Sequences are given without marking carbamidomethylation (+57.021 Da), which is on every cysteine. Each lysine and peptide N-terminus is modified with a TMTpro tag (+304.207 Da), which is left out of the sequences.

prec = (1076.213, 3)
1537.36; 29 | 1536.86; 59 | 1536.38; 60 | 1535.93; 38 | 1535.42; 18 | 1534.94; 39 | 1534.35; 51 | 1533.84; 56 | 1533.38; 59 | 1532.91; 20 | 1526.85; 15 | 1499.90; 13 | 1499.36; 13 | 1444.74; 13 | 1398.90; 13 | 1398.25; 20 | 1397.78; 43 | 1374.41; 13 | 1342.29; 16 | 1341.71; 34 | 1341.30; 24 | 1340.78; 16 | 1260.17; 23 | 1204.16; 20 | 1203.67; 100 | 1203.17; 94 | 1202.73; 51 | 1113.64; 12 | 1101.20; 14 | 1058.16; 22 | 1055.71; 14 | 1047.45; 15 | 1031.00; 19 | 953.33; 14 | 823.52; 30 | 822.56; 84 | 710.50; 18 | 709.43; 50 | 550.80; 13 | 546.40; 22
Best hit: QLYIPQSYFPVGTVVEYECRPGYR picked at isotope +1 [about even]; or QLYIPQ(deam)SYFPVGTVVEYECRPGYR [less likely]
Marked peaks (first sequence):
  550.80 y8 2+
  1202.73 y20 2+
  1340.78 y22 2+
  546.40 b2
  709.43 b3
  822.56 b4
  1047.45 b6
  1444.74 b9 or b22 2+
  710.50 b3 isotope
  823.52 b4 isotope

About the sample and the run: The origin of the sample is Macaca mulatta. Recorded for this sample: run type: fraction series; material: seminal fluid; mixed conditions: pre-THC, moderate THC, heavy THC and post-discontinuation samples plus pooled reference. The proteins were cleaved with trypsin. Run on Orbitrap Fusion. Fragment tolerance: 0.5 m/z.